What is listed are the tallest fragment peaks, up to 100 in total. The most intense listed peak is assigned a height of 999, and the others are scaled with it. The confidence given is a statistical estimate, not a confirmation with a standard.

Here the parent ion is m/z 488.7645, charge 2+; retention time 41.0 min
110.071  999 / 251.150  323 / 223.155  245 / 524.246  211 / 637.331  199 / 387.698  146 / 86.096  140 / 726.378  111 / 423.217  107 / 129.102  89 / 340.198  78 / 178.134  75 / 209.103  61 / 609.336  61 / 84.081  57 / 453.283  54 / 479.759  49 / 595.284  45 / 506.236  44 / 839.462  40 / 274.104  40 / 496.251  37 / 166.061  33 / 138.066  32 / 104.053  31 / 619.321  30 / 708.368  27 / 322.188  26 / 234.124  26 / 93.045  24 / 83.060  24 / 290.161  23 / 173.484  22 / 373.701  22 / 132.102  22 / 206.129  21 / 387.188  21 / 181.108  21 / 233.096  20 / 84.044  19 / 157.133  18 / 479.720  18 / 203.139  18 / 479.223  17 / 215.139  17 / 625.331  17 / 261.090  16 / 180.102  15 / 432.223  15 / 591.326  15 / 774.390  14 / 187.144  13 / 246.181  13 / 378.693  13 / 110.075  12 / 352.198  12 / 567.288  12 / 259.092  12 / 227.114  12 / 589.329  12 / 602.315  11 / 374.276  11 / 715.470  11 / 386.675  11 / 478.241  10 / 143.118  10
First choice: HLTGDIHAI, almost certain
Elemental formula: C43H69N13O13 | Mass error: +0.7 ppm | Bonds covered: 7 of 8 | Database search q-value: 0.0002 | Observed mass: 975.514 Da | Stretches of unproven order: G4-D5
Labelled peaks:
- 86.10: immonium L/I
- 110.07: immonium H
- 132.10: y1
- 181.11: internal HA-28
- 187.14: internal LT-28
- 203.14: y2
- 209.10: internal HA
- 215.14: internal LT
- 223.16: a2
- 251.15: b2
- 274.10: internal TGD
- 322.19: y3-18
- 340.20: y3
- 352.20: b3
- 378.69: b7-18(2+)
- 387.19: internal LTGD
- 387.70: b7(2+)
- 423.22: b8(2+)
- 453.28: y4
- 479.76: precursor-18(2+)
- 496.25: a5
- 506.24: b5-18
- 524.25: b5
- 609.34: a6
- 619.32: b6-18
- 625.33: y6
- 637.33: b6
- 708.37: y7-18
- 726.38: y7
- 774.39: b7
- 839.46: y8

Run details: Species of origin: Homo sapiens. Recorded for this sample: run type: fraction series; strain: SK-N-MC expressing HLA-A*02:01; material: cells; health: Ewing sarcoma; treatment: interferon gamma; dose: 100 IU/mL; time: 24 h; extract: HLA class I peptides (bb7.2 immunoprecipitation); fraction: 6. Proteolytic digestion was not part of the sample preparation. Measured on Orbitrap Fusion (HCD).